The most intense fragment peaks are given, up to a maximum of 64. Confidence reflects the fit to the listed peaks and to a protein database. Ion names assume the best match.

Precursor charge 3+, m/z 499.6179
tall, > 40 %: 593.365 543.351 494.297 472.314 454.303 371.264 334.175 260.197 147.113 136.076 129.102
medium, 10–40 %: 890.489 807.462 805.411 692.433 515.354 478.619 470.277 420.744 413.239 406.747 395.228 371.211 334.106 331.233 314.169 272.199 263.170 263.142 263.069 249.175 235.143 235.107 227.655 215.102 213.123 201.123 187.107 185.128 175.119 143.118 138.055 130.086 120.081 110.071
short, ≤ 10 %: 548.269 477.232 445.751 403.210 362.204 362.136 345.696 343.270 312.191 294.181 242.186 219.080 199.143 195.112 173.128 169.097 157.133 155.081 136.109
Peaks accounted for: 147.113 = y1 +K; 260.197 = y2 +L; 331.233 = y3 +A; 494.297 = y4 +Y; 593.365 = y5 +V; 692.433 = y6 +V; 807.462 = y7 +D; 272.199 = b2 +K[Trimethyl]T; 371.264 = b3 +V; 472.314 = b4 +T; 543.351 = b5 +A; 345.696 = b6²⁺ +M[Oxidation]; 805.411 = b7 +D; 403.210 = b7²⁺; 129.102 = y1-H2O; 130.086 = y1-NH3; 242.186 = y2-H2O; 395.228 = y7-H2O²⁺; 454.303 = b4-H2O; 227.655 = b4-H2O²⁺; 263.170 = b5-H2O²⁺; 343.270 = a3; 515.354 = a5; 157.133 = int AL-CO; 173.128 = int TV-CO; 185.128 = int AL; 187.107 = int DV-CO; 199.143 = int VV; 201.123 = int TV; 215.102 = int DV; 219.080 = int AM[Oxidation]; 235.107 = int YA; 263.069 = int M[Oxidation]D; 314.169 = int DVV; 334.106 = int AM[Oxidation]D; 334.175 = int VYA; 362.136 = int M[Oxidation]DV; 477.232 = int DVVY; 136.076 = Imm-Y
Putative peptide: K[Trimethyl]TVTAM[Oxidation]DVVYALK (very likely)
Modifications: trimethylation on K1 and oxidation on M6
Chemical formula: C68H117N15O20S
Bonds covered: 11 of 12
Residues whose order the peaks leave open: K1-T2

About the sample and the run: Source organism: Phaeocystis antarctica. Tryptic digests of culture proteins; trap and C18 reverse-phase nano-LC (140 min gradient) on a Q Exactive Orbitrap, data-dependent top-10 MS2, label-free. Peptides were produced with trypsin as the protease. The mass spectrometer was Q Exactive.